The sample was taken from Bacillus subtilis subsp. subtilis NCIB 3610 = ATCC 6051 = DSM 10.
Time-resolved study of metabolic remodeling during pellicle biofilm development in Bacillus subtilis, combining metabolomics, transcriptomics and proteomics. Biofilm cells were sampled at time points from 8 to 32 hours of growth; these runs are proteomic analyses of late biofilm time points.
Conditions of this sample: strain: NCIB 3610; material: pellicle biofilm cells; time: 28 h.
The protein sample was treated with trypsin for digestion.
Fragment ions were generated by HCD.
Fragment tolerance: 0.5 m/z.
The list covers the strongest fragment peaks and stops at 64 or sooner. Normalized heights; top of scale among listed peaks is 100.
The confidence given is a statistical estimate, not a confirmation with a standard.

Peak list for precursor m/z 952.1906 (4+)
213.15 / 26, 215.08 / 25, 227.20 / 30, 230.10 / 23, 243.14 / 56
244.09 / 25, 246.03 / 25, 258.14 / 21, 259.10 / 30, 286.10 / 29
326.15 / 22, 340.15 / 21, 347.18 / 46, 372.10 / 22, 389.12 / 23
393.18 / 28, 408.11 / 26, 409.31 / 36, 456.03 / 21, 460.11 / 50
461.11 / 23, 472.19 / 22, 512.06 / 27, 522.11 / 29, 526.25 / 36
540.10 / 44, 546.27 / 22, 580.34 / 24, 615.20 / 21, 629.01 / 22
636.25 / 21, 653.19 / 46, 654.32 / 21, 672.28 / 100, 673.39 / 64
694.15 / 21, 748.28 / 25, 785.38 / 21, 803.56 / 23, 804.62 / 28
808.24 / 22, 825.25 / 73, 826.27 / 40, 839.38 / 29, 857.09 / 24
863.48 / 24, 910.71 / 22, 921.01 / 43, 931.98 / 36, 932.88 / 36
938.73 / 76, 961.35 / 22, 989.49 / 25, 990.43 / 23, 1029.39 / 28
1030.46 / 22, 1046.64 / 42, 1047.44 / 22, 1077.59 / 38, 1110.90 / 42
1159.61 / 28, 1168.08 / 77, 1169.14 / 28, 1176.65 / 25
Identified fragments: y3 +AEK 347.18 | y4 +L 460.11 | y6 +PD 672.28 | y7 +L 785.38 | y9 +DE 1029.39 | y15++ 931.98 | y16++ +D 989.49 | y17++ +N 1046.64 | y18++ +Q 1110.90 | b2 +MN 246.03 | b4 +M[Oxidation]F 540.10 | b5 +I 653.19 | b7 +GD 825.25 | y2-NH3 259.10 | b4-H2O 522.11 | b7-NH3 808.24 | y7++ or b3 393.18 | y11++ or b5-NH3 636.25 | b7 iso1 826.27 | y9 iso1 1030.46
Peptide call: MNM[Oxidation]FIGDILEEYNQNDWYELNKDELPDLAEK 75%; or M[Oxidation]NMFIGDILEEYNQNDWYELNKDELPDLAEK 25%
Protein: Thioredoxin-like protein YdbP (ydbP, P96611); Protein positions: 35-65; Precursor neutral mass: 3804.733 Da